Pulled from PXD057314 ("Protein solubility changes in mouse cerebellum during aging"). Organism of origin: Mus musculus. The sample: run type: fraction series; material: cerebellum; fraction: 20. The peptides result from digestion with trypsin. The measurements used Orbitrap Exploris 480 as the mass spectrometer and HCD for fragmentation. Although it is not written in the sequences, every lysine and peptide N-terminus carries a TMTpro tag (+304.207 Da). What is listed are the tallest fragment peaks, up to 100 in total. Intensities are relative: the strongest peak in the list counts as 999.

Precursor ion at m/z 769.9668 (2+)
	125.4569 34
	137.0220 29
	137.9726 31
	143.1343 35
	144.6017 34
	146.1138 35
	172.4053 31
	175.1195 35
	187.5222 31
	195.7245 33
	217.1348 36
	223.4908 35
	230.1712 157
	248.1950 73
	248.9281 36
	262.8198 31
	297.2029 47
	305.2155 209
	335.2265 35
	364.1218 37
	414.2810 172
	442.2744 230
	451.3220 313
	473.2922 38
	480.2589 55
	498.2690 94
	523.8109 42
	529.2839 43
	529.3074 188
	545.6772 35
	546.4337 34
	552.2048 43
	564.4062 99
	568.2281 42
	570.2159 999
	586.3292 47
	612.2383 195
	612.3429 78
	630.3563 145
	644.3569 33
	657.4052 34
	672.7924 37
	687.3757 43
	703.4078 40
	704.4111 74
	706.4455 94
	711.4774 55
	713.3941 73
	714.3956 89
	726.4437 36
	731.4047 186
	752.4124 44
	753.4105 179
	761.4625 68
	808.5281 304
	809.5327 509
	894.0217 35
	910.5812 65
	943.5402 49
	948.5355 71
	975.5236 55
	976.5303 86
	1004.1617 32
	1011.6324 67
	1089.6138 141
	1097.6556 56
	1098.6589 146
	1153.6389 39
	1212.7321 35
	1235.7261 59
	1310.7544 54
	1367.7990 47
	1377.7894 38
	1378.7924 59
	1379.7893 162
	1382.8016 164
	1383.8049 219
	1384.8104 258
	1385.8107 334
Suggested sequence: HSTTPFLK (very strong)
Chemical formula: C59[13C]14H117N13[15N]4O18
Calculated monoisotopic mass: 1537.9114 Da
Matched intensity: 27%
Bond coverage: 7 of 7
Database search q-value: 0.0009
Protein match: Asparagine synthetase [glutamine-hydrolyzing] (Asns, Q61024)
Residues: 169-176
Organism: Mus musculus
Residues the ladder does not order: none
Fragment annotation:
intact tag	305.2155
a1	414.2810
b1	442.2744
y1	451.3220
b2	529.3074
y2	564.4062
b3-H2O	612.3429
b3	630.3563
a4	703.4078
y3	711.4774
b4-H2O	713.3941
b4	731.4047
y4	808.5281
b6	975.5236
y7	1097.6556